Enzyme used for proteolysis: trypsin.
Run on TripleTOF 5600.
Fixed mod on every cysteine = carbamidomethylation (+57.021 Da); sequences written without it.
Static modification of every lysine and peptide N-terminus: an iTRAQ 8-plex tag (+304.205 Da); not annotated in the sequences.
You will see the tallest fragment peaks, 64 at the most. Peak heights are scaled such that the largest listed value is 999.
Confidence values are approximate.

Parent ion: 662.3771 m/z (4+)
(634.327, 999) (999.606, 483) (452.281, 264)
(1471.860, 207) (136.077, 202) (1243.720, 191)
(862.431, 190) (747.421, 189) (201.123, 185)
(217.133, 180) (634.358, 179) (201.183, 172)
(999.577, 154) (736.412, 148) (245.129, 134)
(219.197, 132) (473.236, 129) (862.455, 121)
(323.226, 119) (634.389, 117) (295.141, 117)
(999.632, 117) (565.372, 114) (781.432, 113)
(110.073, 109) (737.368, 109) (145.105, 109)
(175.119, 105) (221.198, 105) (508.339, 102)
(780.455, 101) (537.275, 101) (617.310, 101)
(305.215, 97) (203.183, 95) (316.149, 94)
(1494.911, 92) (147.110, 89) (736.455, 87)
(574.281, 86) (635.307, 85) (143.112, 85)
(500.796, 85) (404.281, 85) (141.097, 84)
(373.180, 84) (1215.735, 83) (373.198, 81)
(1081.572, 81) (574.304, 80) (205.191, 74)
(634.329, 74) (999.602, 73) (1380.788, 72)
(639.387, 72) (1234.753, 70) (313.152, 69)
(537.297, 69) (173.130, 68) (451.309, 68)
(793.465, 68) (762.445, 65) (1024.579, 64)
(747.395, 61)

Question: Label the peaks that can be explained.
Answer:
999.606  b3
1471.860  b7
1243.720  b5
862.431  y7
747.421  y6
736.412  b7 2+
473.236  int. DPFL
295.141  int. PSQ-H2O
175.119  y1
537.275  y4
617.310  y5-NH3
316.149  int. DLS
1215.735  a5
634.329  y5
313.152  int. PSQ

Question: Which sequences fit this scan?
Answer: KFDPFLDLSLDIPSQFR (strong)

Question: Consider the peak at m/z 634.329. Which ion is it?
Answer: What appears at m/z 634.329 is y5, namely the last 5 residues (PSQFR), charge 1+.